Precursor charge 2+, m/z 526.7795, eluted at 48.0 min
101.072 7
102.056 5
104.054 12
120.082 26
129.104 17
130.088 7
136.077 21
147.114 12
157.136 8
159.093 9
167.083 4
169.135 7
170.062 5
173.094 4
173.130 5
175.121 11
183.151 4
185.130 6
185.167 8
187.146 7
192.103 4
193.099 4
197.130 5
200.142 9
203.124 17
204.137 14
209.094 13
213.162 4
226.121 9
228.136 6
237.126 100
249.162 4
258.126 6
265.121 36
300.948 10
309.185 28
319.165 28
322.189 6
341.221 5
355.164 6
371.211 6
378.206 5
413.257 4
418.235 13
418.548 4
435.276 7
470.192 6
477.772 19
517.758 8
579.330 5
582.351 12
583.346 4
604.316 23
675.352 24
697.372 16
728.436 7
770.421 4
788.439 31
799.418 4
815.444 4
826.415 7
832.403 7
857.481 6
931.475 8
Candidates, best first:
- TYLAWVN(deam)GK: 0.99
Chemical formula: C50H73N11O14
Calculated mass: 1051.5338 Da
Precursor mass error: +10.1 ppm
Intensity explained: 51%
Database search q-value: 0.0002
Observed mass: 1051.544 Da
Matched peaks: 147.114 -> y1; 204.137 -> y2; 319.165 -> y3; 418.235 -> y4; 604.316 -> y5; 675.352 -> y6; 788.439 -> y7; 265.121 -> b2; 378.206 -> b3; 129.104 -> y1-H2O; 130.088 -> y1-NH3; 832.403 -> b7-NH3; 237.126 -> a2; 157.136 -> int LA-CO; 185.130 -> int LA; 258.126 -> int AW; 371.211 -> int LAW; 136.077 -> immonium Y; 159.093 -> immonium W

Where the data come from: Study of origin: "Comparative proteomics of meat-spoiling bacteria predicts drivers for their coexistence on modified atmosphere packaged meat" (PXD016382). Sample conditions: material: bacterial cells; medium: meat simulation medium; time: exponential growth phase. The protease used was trypsin. Recorded with HCD fragmentation (instrument: Q Exactive HF-X).